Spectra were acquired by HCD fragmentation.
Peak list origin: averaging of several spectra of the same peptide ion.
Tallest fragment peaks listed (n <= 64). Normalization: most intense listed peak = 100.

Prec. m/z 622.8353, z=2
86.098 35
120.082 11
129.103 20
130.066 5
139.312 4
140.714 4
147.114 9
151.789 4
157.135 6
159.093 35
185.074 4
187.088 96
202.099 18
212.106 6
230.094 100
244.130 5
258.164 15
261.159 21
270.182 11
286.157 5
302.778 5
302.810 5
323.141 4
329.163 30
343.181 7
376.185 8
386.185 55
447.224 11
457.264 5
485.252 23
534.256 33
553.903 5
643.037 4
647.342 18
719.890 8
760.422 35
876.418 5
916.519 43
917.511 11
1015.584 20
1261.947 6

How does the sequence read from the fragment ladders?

Precursor m/z 622.8353 at 2+ works out to 1243.656 Da neutral mass.

y fragments, read from the C-terminus, starting with one water and one proton (19.018):
y1 147.114: +128.096 = K
y2 261.159: +114.045 = N
y3 376.185: +115.026 = D
y4 447.224: +71.039 = A
y5 534.256: +87.032 = S
y6 647.342: +113.086 = L/I
y7 760.422: +113.080 = L/I
y? 916.519: +156.097 = possibly R, or G + V
y? 1015.584: +99.065 = V
Last y -> MH+ (whole peptide): 229.08 = possibly D + N

b series, N-terminal residue first, counted from a proton (1.007):
b? 230.094: +229.087 = possibly D + N, or Q + T
b? 329.163: +99.069 = V
b? 386.185: +57.022 = G
b? 485.252: +99.067 = V

These steps get as far as {229.087}VGVLLSADNK, leaving the gaps open. Read L as L or I.

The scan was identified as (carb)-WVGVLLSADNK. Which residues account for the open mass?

229.087: (carb)-W, 229.085 by calculation
Whole peptide: calculated 1243.656 Da, measured 1243.656.

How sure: very high
Peak annotations:
86.098,immonium L/I
129.103,y(1)-18
147.114,y(1)
159.093,immonium W
202.099,a(1)
230.094,b(1)
244.130,y(2)-17
261.159,y(2)
270.182,int(GVL)
329.163,b(2)
376.185,y(3)
386.185,b(3)
447.224,y(4)
457.264,a(4)
485.252,b(4)
534.256,y(5)
647.342,y(6)
760.422,y(7)
916.519,y(9)
917.511,y(9)+i
1015.584,y(10)